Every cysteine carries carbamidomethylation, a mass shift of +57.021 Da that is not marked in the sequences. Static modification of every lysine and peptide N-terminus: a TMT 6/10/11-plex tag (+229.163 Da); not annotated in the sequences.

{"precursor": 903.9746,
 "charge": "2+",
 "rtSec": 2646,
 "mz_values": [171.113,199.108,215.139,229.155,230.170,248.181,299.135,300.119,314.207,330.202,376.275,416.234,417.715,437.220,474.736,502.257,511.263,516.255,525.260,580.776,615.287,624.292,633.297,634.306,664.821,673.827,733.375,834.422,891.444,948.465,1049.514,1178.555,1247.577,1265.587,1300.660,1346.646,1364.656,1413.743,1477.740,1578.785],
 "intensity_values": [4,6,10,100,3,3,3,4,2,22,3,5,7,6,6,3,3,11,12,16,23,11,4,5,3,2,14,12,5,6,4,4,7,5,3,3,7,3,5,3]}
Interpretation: ADAM[Oxidation]VTGGTESVITPL (99%)
Modifications: oxidation on M4; Formula: C74[13C]4H132N17[15N]O28S; Calculated monoisotopic mass: 1805.9284 Da; Matched intensity: 66%; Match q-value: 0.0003; Organism: Oceanidesulfovibrio marinus; Measured neutral mass: 1805.935 Da; Termini: one end was not made by the enzyme
Assigned peaks: 171.113 is internal TP-28; 199.108 is internal TP; 215.139 is internal IT; 229.155 is y(2); 230.170 is cleaved tag; 314.207 is internal VIT; 330.202 is y(3); 416.234 is b(2); 634.306 is b(4); 733.375 is b(5); 834.422 is b(6); 891.444 is b(7); 948.465 is b(8); 1049.514 is b(9); 1178.555 is b(10); 1247.577 is b(11)-18; 1265.587 is b(11); 1300.660 is b(12)-64; 1346.646 is b(12)-18; 1364.656 is b(12); 1413.743 is b(13)-64; 1477.740 is b(13); 1578.785 is b(14)

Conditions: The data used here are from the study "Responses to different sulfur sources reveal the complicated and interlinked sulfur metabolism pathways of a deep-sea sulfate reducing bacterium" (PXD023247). The sample is from Oceanidesulfovibrio marinus. The digestion used trypsin. The instrument in this experiment was Q Exactive Plus; ions were fragmented by HCD.